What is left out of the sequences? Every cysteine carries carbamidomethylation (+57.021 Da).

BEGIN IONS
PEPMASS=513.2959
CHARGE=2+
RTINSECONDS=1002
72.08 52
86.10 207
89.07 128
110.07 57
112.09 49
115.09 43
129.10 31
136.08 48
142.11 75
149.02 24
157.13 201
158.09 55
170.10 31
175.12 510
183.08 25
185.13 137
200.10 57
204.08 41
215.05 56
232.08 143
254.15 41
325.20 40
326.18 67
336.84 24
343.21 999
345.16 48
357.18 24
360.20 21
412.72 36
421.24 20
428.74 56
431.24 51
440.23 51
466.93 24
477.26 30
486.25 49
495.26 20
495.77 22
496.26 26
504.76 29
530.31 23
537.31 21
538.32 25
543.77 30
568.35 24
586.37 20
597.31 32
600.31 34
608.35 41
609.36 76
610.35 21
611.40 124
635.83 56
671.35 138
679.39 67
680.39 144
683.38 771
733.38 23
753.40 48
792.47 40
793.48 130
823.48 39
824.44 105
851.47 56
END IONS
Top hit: ALAGVRDPAR (prob. 90%)
Mass error: -0.5 ppm
Matched intensity: 61%
Bonds covered: 4 of 9
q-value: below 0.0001
Peak annotations: 343.21 = y3+; 683.38 = b7+; 175.12 = y1+; 86.10 = imm L/I; 157.13 = a2+; 185.13 = b2+; 824.44 = y8-NH3+; 326.18 = y3-NH3+; 851.47 = b9+; 158.09 = y1-NH3+; 72.08 = imm V; 440.23 = y4-H2O+; 112.09 = imm R-NH3; 753.40 = y7-NH3+; 325.20 = y3-H2O+; 823.48 = a9+; 412.72 = y8-NH3++; 597.31 = y5-NH3+; 568.35 = b6+; 421.24 = y8++

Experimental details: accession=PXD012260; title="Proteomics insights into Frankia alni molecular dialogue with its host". Material from Frankia alni ACN14a was analysed. Recorded for this sample: strain: ACN14a. Protease used: trypsin. Data were collected on Q Exactive.